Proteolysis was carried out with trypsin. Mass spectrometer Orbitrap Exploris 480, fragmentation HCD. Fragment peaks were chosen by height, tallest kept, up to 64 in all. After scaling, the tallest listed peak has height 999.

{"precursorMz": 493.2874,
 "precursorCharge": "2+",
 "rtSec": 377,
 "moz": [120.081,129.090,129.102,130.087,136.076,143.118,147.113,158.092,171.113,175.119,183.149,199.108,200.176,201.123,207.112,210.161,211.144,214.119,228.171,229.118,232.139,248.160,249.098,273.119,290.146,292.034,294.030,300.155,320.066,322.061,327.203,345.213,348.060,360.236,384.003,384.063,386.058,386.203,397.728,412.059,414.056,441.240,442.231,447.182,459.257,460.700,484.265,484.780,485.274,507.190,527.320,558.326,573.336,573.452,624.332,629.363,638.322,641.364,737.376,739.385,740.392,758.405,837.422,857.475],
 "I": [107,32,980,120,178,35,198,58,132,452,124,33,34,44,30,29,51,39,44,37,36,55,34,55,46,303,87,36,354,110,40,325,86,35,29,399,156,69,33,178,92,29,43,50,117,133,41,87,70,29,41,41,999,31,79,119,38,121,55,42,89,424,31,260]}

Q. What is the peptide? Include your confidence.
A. KVEAVNPTK 99%

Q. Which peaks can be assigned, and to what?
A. {"129.102": "y1-H2O", "758.405": "y7", "345.213": "y3", "857.475": "y8", "147.113": "y1", "641.364": "b6", "130.087": "y1-NH3", "629.363": "y6", "459.257": "y4", "740.392": "y7-H2O", "624.332": "b6-NH3", "248.160": "y2", "211.144": "b2-NH3", "228.171": "b2", "442.231": "y4-NH3", "558.326": "y5", "527.320": "b5", "327.203": "y3-H2O", "300.155": "internal VEA", "200.176": "a2", "210.161": "b2-H2O"}

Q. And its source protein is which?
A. Probable plastid-lipid-associated protein 4, chloroplastic (PAP4, Q9LU85), residues 105 to 113; the same sequence is also encoded elsewhere (other genes: 7).